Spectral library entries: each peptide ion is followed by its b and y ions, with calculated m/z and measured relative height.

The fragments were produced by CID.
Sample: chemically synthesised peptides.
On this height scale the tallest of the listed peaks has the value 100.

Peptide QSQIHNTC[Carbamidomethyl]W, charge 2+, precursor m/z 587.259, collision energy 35
205.097 100 y1
365.128 90 y2
405.199 30 b7²⁺
457.241 20 b4
466.175 30 y3
479.714 10 y7²⁺
485.214 100 b8²⁺
580.218 30 y4
594.299 10 b5
708.342 20 b6
717.277 70 y5
809.390 40 b7
830.361 20 y6
969.421 80 b8

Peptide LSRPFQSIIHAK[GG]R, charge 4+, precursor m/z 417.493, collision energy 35
201.123 2 b2
301.176 1 b5²⁺
313.180 3 y4²⁺
356.209 2 y8³⁺
365.206 9 b6²⁺
369.722 4 y5²⁺
393.893 2 b10³⁺
408.722 7 b7²⁺
437.582 1 y10³⁺
469.780 25 y7²⁺
488.294 2 y3
489.616 23 y11³⁺
518.627 100 y12³⁺
521.806 19 b9²⁺
533.809 3 y8²⁺
601.346 1 b5
625.353 2 y4

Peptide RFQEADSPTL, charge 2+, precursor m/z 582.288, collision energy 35
233.150 5 y2
304.177 2 b2
316.661 5 b5²⁺
330.202 72 y3
417.234 51 y4
432.235 12 b3
466.217 6 b8²⁺
516.741 90 b9²⁺
532.261 18 y5
561.278 15 b4
603.298 5 y6
632.315 17 b5
732.341 8 y7
747.342 60 b6
834.374 100 b7
860.400 1 y8
931.427 3 b8
1032.474 14 b9